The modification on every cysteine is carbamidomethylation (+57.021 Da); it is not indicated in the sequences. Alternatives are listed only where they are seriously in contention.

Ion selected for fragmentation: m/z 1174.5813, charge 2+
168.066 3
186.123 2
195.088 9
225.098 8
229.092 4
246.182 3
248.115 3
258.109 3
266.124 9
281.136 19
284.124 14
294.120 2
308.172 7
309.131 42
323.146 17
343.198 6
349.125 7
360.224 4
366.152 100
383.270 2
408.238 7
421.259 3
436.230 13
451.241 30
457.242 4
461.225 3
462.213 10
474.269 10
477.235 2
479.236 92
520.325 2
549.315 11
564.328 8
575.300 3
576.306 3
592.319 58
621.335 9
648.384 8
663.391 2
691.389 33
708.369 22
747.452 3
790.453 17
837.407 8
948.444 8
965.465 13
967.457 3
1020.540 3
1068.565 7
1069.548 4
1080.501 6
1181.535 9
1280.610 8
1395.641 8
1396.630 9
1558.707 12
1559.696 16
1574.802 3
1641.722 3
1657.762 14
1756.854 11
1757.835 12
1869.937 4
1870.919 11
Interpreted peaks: 246.182: y2 +VK, 360.224: y3 +N, 474.269: y4 +N, 621.335: y5 +F, 708.369: y6 +S, 837.407: y7 +E, 965.465: y8 +Q, 1080.501: y9 +D, 1181.535: y10 +T, 1280.610: y11 +V, 1395.641: y12 +D, 1558.707: y13 +Y, 1657.762: y14 +V, 1756.854: y15 +V, 1869.937: y16 +I, 309.131: b3 +[Carbamyl]-GAH, 366.152: b4 +G, 479.236: b5 +I, 592.319: b6 +I, 691.389: b7 +V, 790.453: b8 +V, 1068.565: b10 +YD, 343.198: y3-NH3, 457.242: y4-NH3, 948.444: y8-NH3, 461.225: b5-H2O, 575.300: b11-H2O²⁺, 281.136: a3, 451.241: a5, 564.328: a6, 663.391: a7, 195.088: internal-HG, 229.092: internal-NN, 258.109: internal-QE, 266.124: internal-AHG, 308.172: internal-HGI, 421.259: internal-HGII, 477.235: internal-VVYD
Shortlist:
* [Carbamyl]-GAHGIIVVYDVTDQESFNNVK, probability 99%
Formula: C103H158N28O35; Error: +1.5 ppm; Share of listed intensity explained: 77%; Species: Homo sapiens

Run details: The origin of the sample is Homo sapiens. Digest: trypsin. Dissociation method: HCD.